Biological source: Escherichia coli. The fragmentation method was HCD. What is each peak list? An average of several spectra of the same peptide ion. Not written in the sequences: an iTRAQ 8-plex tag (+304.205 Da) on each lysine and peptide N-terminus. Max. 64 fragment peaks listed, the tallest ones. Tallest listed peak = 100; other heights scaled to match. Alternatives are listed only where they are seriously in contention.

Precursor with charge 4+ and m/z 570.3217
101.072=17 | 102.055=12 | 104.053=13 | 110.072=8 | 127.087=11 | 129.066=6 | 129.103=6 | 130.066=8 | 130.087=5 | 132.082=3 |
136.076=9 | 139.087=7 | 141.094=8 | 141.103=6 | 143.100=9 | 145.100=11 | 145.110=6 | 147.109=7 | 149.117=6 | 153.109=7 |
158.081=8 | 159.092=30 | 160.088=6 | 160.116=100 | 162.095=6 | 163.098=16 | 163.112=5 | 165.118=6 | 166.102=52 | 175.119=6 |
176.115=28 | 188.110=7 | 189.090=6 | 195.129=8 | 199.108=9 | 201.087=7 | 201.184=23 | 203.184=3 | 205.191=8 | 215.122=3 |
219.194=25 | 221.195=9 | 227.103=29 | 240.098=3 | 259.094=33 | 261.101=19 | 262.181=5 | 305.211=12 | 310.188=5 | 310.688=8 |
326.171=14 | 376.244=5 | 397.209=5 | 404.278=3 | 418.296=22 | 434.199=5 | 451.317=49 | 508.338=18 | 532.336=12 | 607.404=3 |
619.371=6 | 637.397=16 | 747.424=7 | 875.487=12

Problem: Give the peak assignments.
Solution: [(451.317, "y1 +K"), (637.397, "y2 +W"), (418.296, "b1 +L"), (532.336, "b2 +N"), (619.371, "b3 +S"), (747.424, "b4 +Q"), (875.487, "b5 +Q"), (310.688, "y2-NH3(2+)"), (101.072, "Q immonium"), (102.055, "E immonium"), (159.092, "W immonium"), (305.211, "whole tag")]

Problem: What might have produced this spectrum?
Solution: LNSQQPEVAEQLWK (confident, 99%)